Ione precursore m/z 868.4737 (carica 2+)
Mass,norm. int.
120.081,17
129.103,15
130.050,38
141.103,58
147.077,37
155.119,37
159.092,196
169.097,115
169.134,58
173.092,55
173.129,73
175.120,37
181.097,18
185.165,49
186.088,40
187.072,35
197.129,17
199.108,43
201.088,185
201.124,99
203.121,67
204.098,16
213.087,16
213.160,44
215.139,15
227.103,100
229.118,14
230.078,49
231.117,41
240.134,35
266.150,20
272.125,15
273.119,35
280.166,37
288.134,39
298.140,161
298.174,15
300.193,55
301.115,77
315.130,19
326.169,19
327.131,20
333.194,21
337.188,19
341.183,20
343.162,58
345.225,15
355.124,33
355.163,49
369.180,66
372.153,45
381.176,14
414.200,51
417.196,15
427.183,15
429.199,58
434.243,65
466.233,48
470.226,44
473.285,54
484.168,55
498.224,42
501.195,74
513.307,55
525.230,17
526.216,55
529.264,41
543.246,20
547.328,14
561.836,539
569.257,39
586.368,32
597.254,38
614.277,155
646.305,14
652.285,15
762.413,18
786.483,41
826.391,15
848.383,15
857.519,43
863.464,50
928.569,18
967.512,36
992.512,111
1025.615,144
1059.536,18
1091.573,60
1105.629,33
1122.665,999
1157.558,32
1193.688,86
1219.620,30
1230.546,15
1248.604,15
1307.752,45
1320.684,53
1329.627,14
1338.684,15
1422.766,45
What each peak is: 175.12 y1 | 345.23 y3 | 473.29 y5 | 586.37 y6 | 786.48 y8 | 857.52 y9 | 928.57 y10 | 1025.62 y11 | 513.31 y11++ | 1122.67 y12 | 561.84 y12++ | 1193.69 y13 | 1307.75 y14 | 1422.77 y15 | 201.09 b2 | 429.20 b4 | 543.25 b5 | 614.28 b6 | 1320.68 b14 | 1105.63 y12-NH3 | 525.23 b5-H2O | 526.22 b5-NH3 | 597.25 b6-NH3 | 173.09 a2 | 141.10 internal-AP-CO | 169.10 internal-AP | 173.13 internal-SL-CO | 186.09 internal-NA | 201.12 internal-SL | 229.12 internal-ID | 230.08 internal-DN | 240.13 internal-PAA | 266.15 internal-APP | 301.12 internal-DNA | 337.19 internal-APPA | 343.16 internal-IDN | 414.20 internal-IDNA
Match: AEIDNAPPAASLLGAAVR
Confidence: 99%
PTMs: none; Precursor error: +3.7 ppm; Share of listed intensity explained: 59%; Cleavages seen: 14 of 17; From protein: Efflux transporter, RND family, MFP subunit (Pden_2653, A1B5E6); Position in protein: 287-304; Species: Paracoccus denitrificans; Residues the ladder does not order: A1-E2, S11-L12, A16-V17
Likely interfering peptide: VMWTQVETGSAITWK [z=2] - 231.12 b2 | 333.19 y2 | 417.20 b3 | 434.24 y3 | 547.33 y4 | 646.31 b5 | 762.41 y7 | 863.46 y8 | 992.51 y9 | 1091.57 y10

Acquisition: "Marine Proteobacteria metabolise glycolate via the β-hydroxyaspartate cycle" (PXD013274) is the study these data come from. Taxon: Paracoccus denitrificans PD1222. Sample conditions: strain: PD1222; material: cells; time: mid-exponential phase; extract: SDS lysate, tryptic peptides (SP3). Digestion enzyme: trypsin. Analysis was carried out on Q Exactive.